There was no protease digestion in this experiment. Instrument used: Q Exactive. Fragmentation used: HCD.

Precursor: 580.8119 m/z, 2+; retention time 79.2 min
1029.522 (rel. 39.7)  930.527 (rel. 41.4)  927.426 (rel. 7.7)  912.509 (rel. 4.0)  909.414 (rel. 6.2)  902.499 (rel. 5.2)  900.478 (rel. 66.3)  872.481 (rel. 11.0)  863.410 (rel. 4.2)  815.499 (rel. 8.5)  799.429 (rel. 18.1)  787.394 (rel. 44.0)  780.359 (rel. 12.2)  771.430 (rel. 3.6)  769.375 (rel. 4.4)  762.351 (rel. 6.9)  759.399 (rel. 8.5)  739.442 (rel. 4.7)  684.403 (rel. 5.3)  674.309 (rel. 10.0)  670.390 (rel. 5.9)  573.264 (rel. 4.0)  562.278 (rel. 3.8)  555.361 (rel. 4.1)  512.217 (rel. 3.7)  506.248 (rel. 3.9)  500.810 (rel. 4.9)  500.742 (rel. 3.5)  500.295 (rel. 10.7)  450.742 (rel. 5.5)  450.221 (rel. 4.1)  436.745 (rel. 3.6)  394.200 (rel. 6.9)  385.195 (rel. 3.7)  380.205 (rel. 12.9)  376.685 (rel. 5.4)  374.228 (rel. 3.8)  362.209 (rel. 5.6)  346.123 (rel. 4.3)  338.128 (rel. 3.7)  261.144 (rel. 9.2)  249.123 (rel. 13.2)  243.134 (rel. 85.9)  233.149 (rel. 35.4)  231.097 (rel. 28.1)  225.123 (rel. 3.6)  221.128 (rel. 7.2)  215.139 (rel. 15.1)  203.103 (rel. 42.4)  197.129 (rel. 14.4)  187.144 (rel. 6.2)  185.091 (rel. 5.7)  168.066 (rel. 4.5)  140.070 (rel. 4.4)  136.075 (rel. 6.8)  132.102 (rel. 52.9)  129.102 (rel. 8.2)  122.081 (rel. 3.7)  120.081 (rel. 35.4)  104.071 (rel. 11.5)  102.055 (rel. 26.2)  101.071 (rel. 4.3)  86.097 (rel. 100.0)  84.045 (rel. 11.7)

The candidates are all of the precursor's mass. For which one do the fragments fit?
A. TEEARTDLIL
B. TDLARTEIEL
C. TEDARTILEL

The answer is C. Matches (b and y ions) = 4 for A, 8 for B and 14 for C.

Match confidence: confident, 99%
Annotated peaks:
ion	m/z
immonium E-18	84.05
immonium L/I	86.10
immonium E	102.06
y1	132.10
int TI-28	187.14
int TI-18	197.13
a2	203.10
int TI	215.14
b2	231.10
y2-18	243.13
y2	261.14
b3	346.12
y3	374.23
b7-18^2+	385.20
b7^2+	394.20
b8^2+	450.74
b5	573.26
b6	674.31
a7	759.40
b7	787.39
y7	815.50
a8	872.48
b8	900.48
y8-18	912.51
y8	930.53
b9	1029.52